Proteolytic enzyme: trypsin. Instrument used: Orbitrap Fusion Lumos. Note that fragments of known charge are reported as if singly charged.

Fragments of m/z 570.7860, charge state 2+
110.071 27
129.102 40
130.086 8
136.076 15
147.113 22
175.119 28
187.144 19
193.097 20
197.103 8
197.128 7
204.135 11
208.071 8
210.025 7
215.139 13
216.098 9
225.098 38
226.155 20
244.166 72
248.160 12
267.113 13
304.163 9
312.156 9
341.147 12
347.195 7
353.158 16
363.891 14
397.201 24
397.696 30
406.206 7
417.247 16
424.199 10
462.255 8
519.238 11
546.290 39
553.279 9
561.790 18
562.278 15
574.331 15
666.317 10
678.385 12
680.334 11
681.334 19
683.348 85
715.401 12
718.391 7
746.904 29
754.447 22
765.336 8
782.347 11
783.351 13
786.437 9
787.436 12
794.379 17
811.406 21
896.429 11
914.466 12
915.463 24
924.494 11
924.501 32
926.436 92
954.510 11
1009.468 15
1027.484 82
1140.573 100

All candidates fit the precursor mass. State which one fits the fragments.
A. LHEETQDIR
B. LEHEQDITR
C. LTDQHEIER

Selected: C, LTDQHEIER. Looking at matched b and y ions, we get 2 for A, 2 for B and 10 for C.

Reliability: 0.99
Assignments:
| m/z | ion |
|---|---|
| 175.119 | y1 |
| 304.163 | y2 |
| 417.247 | y3 |
| 546.290 | y4 |
| 683.348 | y5 |
| 811.406 | y6 |
| 406.206 | y6++ |
| 926.436 | y7 |
| 1027.484 | y8 |
| 215.139 | b2 |
| 666.317 | y5-NH3 |
| 794.379 | y6-NH3 |
| 397.201 | y6-H2O++ |
| 397.696 | y6-NH3++ |
| 1009.468 | y8-H2O |
| 197.128 | b2-H2O |
| 312.156 | b3-H2O |
| 187.144 | a2 |
| 562.278 | p-NH3++ |
| 1140.573 | p |
| 110.071 | immonium H |